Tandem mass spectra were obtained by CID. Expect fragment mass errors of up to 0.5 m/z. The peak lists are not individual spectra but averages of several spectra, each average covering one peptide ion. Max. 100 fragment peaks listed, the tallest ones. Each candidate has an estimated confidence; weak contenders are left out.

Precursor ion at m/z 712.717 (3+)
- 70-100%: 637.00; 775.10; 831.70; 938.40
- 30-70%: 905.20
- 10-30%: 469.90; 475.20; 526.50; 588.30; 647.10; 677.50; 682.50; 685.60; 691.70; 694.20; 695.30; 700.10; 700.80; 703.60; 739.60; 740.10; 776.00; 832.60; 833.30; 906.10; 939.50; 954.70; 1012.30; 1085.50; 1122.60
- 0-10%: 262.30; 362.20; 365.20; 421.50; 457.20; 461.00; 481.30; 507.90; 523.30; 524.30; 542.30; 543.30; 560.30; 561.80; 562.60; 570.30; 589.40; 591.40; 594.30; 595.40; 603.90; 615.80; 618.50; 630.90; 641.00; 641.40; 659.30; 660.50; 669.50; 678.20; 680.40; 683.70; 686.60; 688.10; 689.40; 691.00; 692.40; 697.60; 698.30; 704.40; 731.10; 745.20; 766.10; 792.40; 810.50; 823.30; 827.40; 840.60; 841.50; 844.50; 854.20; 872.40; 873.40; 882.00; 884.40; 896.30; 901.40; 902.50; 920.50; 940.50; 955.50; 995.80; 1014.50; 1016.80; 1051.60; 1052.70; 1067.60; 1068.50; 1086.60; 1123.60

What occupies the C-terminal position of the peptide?
Lysine [K].

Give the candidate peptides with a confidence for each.
LDVM[Oxidation]IANAGIAIPHLSLEDK, secure

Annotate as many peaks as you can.
704.40  y6+
421.50  y7++
938.40  y8+
469.90  y8++
1051.60  y9+
526.50  y9++
1122.60  y10+
561.80  y10++
618.50  y11++
647.10  y12++
682.50  y13++
739.60  y14++
775.10  y15++
831.70  y16++
905.20  y17++
603.90  y17+++
954.70  y18++
637.00  y18+++
1012.30  y19++
475.20  b4+
588.30  b5+
659.30  b6+
844.50  b8+
901.40  b9+
1014.50  b10+
1085.50  b11+
543.30  b11++
920.50  y8-H2O+
457.20  b4-H2O+
570.30  b5-H2O+
641.40  b6-H2O+
827.40  b8-NH3+
884.40  b9-NH3+
589.40  b5+ isotope
939.50  y8+ isotope
1052.70  y9+ isotope
1086.60  b11+ isotope
1123.60  y10+ isotope